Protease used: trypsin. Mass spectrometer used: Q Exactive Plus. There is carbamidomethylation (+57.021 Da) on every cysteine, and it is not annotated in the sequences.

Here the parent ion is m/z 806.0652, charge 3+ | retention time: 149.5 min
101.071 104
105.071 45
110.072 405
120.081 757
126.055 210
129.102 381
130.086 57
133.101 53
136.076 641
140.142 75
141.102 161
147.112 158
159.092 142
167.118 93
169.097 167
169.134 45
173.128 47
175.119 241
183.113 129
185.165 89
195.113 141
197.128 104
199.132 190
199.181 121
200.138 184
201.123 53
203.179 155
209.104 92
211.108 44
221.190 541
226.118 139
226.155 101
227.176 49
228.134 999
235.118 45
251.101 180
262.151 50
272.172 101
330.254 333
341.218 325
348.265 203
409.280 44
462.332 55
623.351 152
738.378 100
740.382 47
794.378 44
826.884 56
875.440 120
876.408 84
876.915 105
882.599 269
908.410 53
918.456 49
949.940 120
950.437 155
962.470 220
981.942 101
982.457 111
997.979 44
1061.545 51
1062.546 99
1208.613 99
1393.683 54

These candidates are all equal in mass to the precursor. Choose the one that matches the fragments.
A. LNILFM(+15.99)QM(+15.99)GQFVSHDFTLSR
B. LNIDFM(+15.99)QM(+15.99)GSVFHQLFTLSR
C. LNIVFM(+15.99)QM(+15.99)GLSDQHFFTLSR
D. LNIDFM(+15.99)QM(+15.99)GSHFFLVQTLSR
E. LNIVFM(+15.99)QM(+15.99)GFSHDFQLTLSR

It's A: LNILFM(+15.99)QM(+15.99)GQFVSHDFTLSR.

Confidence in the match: 99%
Fragment assignments: 101.071 -> Q immonium; 110.072 -> H immonium; 120.081 -> F immonium; 175.119 -> y1+; 200.138 -> a2+; 211.108 -> b2-NH3+; 228.134 -> b2+; 262.151 -> y2+; 341.218 -> b3+; 623.351 -> y5+; 738.378 -> y6+; 875.440 -> y7+; 876.408 -> y15-CH4SO++; 876.915 -> y15-CH4SO++ isotope; 908.410 -> y15++; 949.940 -> y16-CH4SO++; 950.437 -> y16-CH4SO++ isotope; 962.470 -> y8+; 981.942 -> y16++; 1061.545 -> y9+; 1208.613 -> y10+; 1393.683 -> y12+